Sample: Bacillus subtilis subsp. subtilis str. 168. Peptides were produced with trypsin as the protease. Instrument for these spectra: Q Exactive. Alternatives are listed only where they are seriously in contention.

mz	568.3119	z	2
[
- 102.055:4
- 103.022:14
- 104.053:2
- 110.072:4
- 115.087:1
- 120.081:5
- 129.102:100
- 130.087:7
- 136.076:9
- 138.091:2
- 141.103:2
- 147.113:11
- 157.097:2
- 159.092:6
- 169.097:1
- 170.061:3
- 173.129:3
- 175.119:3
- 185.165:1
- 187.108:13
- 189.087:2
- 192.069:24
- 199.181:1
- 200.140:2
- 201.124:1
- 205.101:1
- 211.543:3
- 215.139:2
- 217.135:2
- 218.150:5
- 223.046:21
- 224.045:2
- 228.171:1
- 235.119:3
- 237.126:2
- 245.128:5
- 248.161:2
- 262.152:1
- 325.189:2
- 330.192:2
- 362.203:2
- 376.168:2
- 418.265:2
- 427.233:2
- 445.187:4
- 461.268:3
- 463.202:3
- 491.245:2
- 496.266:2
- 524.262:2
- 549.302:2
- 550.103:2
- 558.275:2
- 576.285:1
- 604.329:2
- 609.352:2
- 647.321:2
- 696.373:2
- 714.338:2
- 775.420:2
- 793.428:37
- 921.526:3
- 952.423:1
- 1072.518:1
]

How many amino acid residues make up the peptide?
Residue count: 10.

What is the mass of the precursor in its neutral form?
Evaluating 2 × (m/z − 1.00728) gives 1134.609 Da.

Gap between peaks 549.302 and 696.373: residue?
The difference is 147.071, which corresponds to phenylalanine (F), residue mass 147.068.

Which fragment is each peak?
147.113 [y1 +K], 218.150 [y2 +A], 418.265 [y4 +SI], 549.302 [y5 +M], 696.373 [y6 +F], 793.428 [y7 +P], 921.526 [y8 +K], 461.268 [y8 2+], 129.102 [y1-H2O], 130.087 [y1-NH3], 200.140 [y2-H2O], 201.124 [y2-NH3], 775.420 [y7-H2O], 325.189 [b3-H2O], 187.108 [a2], 376.168 [int. PFM], 463.202 [int. PFMS], 576.285 [int. PFMSI], 647.321 [int. PFMSIA], 104.053 [immonium M], 120.081 [immonium F]

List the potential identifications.
DVKPFMSIAK (99%)

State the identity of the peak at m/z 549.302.
Ion: y5. m/z: 549.302. Corresponds to the last 5 residues (MSIAK), charge 1+.

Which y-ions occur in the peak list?
y1, y2, y4, y5, y6, y7 and y8.